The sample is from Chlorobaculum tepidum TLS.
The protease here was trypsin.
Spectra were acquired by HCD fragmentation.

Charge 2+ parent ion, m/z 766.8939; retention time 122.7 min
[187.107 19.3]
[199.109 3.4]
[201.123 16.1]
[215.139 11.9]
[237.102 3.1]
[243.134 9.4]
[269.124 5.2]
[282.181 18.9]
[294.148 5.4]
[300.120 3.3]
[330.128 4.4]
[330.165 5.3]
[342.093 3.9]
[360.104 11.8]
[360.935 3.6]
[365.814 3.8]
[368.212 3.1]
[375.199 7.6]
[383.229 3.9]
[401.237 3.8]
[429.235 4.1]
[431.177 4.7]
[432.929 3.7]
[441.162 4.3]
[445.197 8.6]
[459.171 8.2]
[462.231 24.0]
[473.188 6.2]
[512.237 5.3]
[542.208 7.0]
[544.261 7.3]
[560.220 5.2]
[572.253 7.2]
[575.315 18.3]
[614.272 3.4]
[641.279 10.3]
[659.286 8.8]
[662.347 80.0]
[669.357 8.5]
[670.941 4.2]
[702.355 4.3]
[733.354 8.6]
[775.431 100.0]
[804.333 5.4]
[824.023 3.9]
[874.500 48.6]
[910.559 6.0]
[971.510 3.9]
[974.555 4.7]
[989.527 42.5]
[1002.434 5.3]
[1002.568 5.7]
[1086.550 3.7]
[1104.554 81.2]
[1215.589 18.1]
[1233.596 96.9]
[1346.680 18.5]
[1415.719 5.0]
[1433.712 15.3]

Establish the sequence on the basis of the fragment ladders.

A neutral mass of 1531.773 Da follows from the precursor at m/z 766.8939 with charge 2+.

y series | from C-terminus | start H2O + H+ (19.018):
y 375.199: +356.181 = an unread stretch
y 462.231: +87.032 = S
y 575.315: +113.084 = L/I
y 662.347: +87.032 = S
y 775.431: +113.084 = L/I
y 874.500: +99.069 = V
y 989.527: +115.027 = D
y 1104.554: +115.027 = D
y 1233.596: +129.042 = E
y 1346.680: +113.084 = L/I
y 1433.712: +87.032 = S
From the final y ion to the full peptide (MH+): 99.07 = V

Reading from the N-terminal end, the b series starts at a proton (1.007):
b2 187.107: +186.100 = possibly S + V
b4 429.235: +242.128 = possibly E + L/I, or K + N
b5 544.261: +115.026 = D
b6 659.286: +115.025 = D

That gives VSLEDDVLSLS{356.181}; these steps do not settle the rest. L = Leu or Ile.

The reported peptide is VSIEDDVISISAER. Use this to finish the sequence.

Gap 356.181 -> AER (356.181)
Its calculated mass is 1531.773 Da, and the precursor gives 1531.773.

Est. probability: 99%
Peak annotations:
ion	m/z
b2	187.107
int. SI	201.123
int. IE-28	215.139
int. IE	243.134
b3-18	282.181
int. DDV	330.128
int. SIE	330.165
int. EDD-18	342.093
int. EDD	360.104
y3	375.199
a4	401.237
b4	429.235
int. EDDV	459.171
y4	462.231
int. IEDD	473.188
b5	544.261
y5	575.315
b6-18	641.279
b6	659.286
y6	662.347
y7	775.431
y8	874.500
y9-18	971.510
y9	989.527
y10-18	1086.550
y10	1104.554
y11-18	1215.589
y11	1233.596
y12	1346.680
y13	1433.712